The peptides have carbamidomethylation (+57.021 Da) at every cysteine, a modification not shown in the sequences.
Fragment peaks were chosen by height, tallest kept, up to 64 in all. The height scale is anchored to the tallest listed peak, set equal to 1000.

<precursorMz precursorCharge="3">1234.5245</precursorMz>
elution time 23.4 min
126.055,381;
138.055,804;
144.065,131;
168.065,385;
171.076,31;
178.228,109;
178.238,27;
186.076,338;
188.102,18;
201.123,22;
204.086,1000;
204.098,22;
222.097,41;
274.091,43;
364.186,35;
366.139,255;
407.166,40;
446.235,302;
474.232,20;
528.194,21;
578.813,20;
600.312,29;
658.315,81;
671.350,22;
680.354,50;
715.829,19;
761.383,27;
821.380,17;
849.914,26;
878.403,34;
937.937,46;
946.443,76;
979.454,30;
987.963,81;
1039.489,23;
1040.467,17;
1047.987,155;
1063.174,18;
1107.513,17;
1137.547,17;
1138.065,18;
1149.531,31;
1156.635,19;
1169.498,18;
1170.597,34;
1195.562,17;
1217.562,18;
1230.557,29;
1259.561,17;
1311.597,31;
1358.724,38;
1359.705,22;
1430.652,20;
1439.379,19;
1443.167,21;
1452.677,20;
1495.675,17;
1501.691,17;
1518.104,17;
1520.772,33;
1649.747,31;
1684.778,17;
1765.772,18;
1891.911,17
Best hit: TVYVHANQTGYPDPSSR plus an N-glycan near 1810 Da; its composition is open [fairly confident, 90%]
Observed mass: 3700.552 Da
Annotated peaks: HexNAc fragment oxonium 138.055 | HexNAc fragment oxonium 144.065 | HexNAc-2H2O oxonium 168.065 | HexNAc-H2O oxonium 186.076 | b2 201.123 | HexNAc oxonium 204.086 | b3 364.186 | HexHexNAc oxonium 366.139 | y4 446.235 | Hex2HexNAc oxonium 528.194 | b5 600.312 | y6 658.315 | b6 671.350 | y7 821.380 | y8 878.403 | Y0^2 946.443 | y9 979.454 | Y1^2 1047.987 | y10 1107.513 | Y2^2 1149.531 | b11-17 1217.562 | Y3^2 1230.557 | Y4^2 1311.597 | Y0 1891.911

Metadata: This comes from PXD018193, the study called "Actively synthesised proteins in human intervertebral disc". Organism(s): Homo sapiens. Experimental condition: material: annulus fibrosus; treatment: ex vivo explant culture with heavy arginine and lysine in hypoxia (1% oxygen); time: 7 days; medium: arginine- and lysine-free alpha-MEM with 10% dialysed FBS, Arg6 and Lys4. Enzyme: trypsin. The instrument was Orbitrap Fusion Lumos, and the fragmentation method was HCD.